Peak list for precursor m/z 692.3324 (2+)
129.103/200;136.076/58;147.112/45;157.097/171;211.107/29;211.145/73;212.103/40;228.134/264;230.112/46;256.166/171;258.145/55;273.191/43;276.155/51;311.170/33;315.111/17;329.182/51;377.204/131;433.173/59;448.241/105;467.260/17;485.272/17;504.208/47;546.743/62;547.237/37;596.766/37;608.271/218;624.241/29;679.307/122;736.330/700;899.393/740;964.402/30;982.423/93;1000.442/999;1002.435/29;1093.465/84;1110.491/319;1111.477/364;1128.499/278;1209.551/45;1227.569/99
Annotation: a2 (129.103) | imm Y (136.076) | y1 (147.112) | b2 (157.097) | internal-QT-H2O (212.103) | internal-VQ (228.134) | internal-QT (230.112) | b3 (256.166) | y2-H2O (258.145) | y2 (276.155) | internal-VQT-H2O (311.170) | internal-VQT (329.182) | y3 (377.204) | y4 (448.241) | b5-H2O (467.260) | b5 (485.272) | y5 (608.271) | y6 (679.307) | y7 (736.330) | y8 (899.393) | y9-H2O (982.423) | y9 (1000.442) | y10-H2O (1110.491) | y10-NH3 (1111.477) | y10 (1128.499) | y11-H2O (1209.551) | y11 (1227.569)
Candidates, best first:
  GVVQTYGAC(+57.02)ATEK (prob. 99%)
Modifications: carbamidomethylation on C9
Elemental formula: C58H94N16O21S
Protein: Exportin-2 (LOC113494292, A0A7E5VJ98)
Protein positions: 517-529
Precursor neutral mass: 1382.650 Da

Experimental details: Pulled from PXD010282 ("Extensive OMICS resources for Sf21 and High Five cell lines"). Organisms in this study: Spodoptera frugiperda and Trichoplusia ni. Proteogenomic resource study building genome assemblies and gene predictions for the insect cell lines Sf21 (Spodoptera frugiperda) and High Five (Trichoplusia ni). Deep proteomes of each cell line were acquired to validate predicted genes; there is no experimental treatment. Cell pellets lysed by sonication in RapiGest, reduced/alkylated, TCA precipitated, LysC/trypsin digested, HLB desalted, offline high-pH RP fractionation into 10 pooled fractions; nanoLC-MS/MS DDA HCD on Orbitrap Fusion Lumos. Experimental condition: strain: High Five; material: cells; extract: tryptic peptides, high pH reversed-phase prefractionated; method: MaxQuant Andromeda peak list, HCD FTMS. The protease here was trypsin. The software merged each recognised isotope cluster into one peak at charge 1.